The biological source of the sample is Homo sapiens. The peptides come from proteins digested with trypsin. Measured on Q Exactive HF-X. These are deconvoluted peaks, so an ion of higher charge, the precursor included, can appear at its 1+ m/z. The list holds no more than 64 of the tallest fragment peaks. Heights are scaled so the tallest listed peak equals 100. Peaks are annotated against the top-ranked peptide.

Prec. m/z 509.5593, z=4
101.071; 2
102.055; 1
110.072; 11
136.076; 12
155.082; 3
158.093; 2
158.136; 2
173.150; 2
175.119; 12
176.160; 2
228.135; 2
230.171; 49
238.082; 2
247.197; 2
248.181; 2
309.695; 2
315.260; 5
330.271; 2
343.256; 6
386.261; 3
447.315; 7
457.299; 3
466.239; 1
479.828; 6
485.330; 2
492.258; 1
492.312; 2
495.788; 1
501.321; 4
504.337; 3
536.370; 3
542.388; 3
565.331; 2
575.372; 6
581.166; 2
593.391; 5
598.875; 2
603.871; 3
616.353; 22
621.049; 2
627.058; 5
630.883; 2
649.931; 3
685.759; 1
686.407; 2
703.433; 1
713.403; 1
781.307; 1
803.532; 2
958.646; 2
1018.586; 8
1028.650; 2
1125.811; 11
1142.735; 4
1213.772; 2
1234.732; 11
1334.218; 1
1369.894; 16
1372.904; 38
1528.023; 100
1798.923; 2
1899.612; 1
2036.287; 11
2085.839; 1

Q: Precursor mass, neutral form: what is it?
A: The m/z less the proton mass (1.00728), all multiplied by 4, is 2034.208 Da.

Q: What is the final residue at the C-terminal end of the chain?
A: K, lysine.

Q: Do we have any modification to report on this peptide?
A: Yes: a TMT 6/10/11-plex tag on the N-terminus, a TMT 6/10/11-plex tag on K7 and a TMT 6/10/11-plex tag on K12.

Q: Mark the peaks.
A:
mz,ion
447.315,y2 +AK(+229.16)
575.372,y3 +Q
703.433,y4 +Q
343.256,b1 +(+229.16)-I
501.321,b3 +TG
616.353,b4 +D
713.403,b5 +P
686.407,y4-17
1142.735,y6-17
315.260,a1
101.071,Q immonium
136.076,Y immonium
230.171,tag ion

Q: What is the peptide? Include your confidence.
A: (+229.16)-ITGDPYK(+229.16)VQQAK(+229.16)
Reliability: 0.99

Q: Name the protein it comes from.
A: Far upstream element-binding protein 1 (FUBP1, Q96AE4), residues 237 to 248.

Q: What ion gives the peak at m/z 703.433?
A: Ion: y4. m/z: 703.433. Corresponds to the last 4 residues (QQAK), charge 1+.

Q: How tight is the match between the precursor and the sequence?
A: We calculate m/z 509.5593, so the error is -0.1 ppm.